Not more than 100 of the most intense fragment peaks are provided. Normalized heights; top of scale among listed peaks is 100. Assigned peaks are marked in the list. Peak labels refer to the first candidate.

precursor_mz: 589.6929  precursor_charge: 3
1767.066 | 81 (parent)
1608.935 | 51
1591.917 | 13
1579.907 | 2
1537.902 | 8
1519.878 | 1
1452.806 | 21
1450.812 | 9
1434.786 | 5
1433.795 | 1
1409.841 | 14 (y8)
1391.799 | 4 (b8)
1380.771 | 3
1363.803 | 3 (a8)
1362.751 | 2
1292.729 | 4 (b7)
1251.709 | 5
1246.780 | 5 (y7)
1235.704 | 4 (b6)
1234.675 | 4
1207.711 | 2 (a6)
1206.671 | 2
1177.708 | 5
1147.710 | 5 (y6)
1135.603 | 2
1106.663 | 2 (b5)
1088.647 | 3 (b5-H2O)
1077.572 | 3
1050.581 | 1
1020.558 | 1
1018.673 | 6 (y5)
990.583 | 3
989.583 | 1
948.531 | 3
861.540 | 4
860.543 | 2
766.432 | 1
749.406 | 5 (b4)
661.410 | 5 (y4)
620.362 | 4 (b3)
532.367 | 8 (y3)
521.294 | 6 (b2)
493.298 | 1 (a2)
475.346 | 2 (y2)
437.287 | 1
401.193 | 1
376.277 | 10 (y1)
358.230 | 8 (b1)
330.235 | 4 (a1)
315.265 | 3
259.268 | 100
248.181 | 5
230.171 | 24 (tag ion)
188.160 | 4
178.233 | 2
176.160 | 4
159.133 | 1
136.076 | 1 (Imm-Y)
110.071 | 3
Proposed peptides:
  [+229.1629]-QYVEK[+229.1629]EGVK[+229.1629] (0.99)
PTMs: a TMT 6/10/11-plex tag on the N-terminus, a TMT 6/10/11-plex tag on K5 and a TMT 6/10/11-plex tag on K9 | Molecular formula: C72[13C]12H138N15[15N]3O22 | Monoisotopic mass: 1766.0547 Da | Precursor error: +1.2 ppm | Intensity explained: 43% | Observed mass: 1766.057 Da | Order not shown by the fragments: none

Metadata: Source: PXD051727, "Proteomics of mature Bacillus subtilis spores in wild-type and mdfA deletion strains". This sample is of Bacillus subtilis PY79 origin. The study asks how metabolic differentiation during sporulation, which depends on the mdfA (yjbA) gene, affects the proteome of mature Bacillus subtilis spores. Wild-type and mdfA deletion spores were labelled with two TMT10plex tags (129C and 130N), combined, and split into eight high-pH reversed-phase fractions. Experimental condition: strain: PY79; material: mature spores; extract: high pH reversed-phase peptide fraction; fraction: 4. Digestion enzyme: trypsin. The peptides were measured on Orbitrap Fusion.